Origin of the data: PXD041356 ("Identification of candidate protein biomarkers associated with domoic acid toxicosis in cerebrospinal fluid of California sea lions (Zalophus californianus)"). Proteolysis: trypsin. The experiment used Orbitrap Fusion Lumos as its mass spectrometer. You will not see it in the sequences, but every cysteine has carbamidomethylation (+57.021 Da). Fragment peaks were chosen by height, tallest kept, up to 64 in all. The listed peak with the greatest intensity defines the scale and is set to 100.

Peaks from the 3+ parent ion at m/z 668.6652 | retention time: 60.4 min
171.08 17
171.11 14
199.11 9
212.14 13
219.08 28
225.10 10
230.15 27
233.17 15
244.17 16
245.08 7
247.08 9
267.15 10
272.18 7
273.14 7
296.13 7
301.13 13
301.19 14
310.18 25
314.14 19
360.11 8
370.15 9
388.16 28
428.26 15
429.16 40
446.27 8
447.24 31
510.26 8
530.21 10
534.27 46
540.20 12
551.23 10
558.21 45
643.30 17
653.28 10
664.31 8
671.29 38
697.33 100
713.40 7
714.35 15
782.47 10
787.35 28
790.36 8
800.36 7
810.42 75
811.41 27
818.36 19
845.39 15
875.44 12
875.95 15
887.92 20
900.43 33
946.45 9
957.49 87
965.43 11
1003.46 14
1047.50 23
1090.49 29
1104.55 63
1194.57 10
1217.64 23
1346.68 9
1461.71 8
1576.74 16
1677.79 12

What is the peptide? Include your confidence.
TKPTDDELFFIYSHYK
Certainty: 99%
Also possible: n/a

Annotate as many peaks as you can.
310.18 y2
447.24 y3
534.27 y4
697.33 y5
810.42 y6
957.49 y7
1104.55 y8
1217.64 y9
1346.68 y10
1461.71 y11
1576.74 y12
1677.79 y13
887.92 y14++
230.15 b2
787.35 b7
900.43 b8
1047.50 b9
1194.57 b10
212.14 b2-H2O
171.11 int. PT-CO
199.11 int. PT
225.10 int. SH
245.08 int. DE
273.14 int. HY-CO
296.13 int. PTD-H2O
301.13 int. HY
314.14 int. PTD
360.11 int. DDE
370.15 int. YSH-H2O
388.16 int. YSH
429.16 int. PTDD
551.23 int. YSHY
558.21 int. PTDDE
671.29 int. PTDDEL

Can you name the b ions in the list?
b2, b7, b8, b9 and b10.

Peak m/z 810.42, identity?
The peak at m/z 810.42 is the ion y6, which here means the last 6 residues (IYSHYK), charge 1+.

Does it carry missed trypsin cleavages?
Zero missed sites.

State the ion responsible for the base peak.
Ion: y5. m/z: 697.33. Corresponds to the last 5 residues (YSHYK), charge 1+.